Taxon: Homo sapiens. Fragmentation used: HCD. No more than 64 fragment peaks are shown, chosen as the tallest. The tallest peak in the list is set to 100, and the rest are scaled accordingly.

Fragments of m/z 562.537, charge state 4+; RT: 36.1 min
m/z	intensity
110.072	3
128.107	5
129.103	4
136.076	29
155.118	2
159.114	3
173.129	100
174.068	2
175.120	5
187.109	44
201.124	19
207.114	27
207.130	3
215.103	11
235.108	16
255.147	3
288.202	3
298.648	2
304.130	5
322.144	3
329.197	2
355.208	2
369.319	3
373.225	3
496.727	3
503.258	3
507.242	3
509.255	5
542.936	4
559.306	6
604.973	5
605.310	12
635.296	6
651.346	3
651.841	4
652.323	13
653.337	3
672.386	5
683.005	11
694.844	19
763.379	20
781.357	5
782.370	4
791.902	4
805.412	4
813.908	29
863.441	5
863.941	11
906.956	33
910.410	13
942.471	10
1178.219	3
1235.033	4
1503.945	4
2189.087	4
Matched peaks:
175.120 y1
373.225 y3
559.306 y4
672.386 y5
651.346 y10^2+
694.844 y11^2+
763.379 y12^2+
509.255 y12^3+
813.908 y13^2+
542.936 y13^3+
863.441 y14^2+
906.956 y15^2+
604.973 y15^3+
942.471 y16^2+
683.005 y17^3+
201.124 b2
255.147 y2-NH3
355.208 y3-H2O
173.129 a2
159.114 internal SV-CO
187.109 internal SV
207.114 internal YA-CO
235.108 internal YA
304.130 internal YAS-H2O
322.144 internal YAS
110.072 immonium H
136.076 immonium Y
651.841 y10^2+ isotope
Suggested sequence: TVYASVTHSNRETEIWTPR
Confidence: very high, 99%
Calculated mass: 2246.1080 Da
Protein match: SLAM family member 6 (SLAMF6, Q96DU3)
Protein positions: 283-301
Organism: Homo sapiens